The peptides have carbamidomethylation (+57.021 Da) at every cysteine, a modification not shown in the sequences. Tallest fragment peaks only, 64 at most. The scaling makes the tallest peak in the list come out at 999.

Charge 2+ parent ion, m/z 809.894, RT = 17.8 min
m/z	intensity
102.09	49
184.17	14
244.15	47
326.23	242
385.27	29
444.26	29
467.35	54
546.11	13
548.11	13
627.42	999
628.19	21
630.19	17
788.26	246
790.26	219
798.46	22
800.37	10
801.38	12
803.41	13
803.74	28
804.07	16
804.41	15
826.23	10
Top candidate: EIDQEAAVEMSQLR
Confidence: uncertain, 60%
Measured neutral mass: 1617.773 Da
Peak labels: 801.38 -> parent-NH3²⁺

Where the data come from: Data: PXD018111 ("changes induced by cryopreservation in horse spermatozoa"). The sample is from Equus caballus. Recorded for this sample: material: spermatozoa; method: UHPLC-Q-TOF MS/MS, positive mode. Protease for the digest: trypsin. Fragmentation method: CID.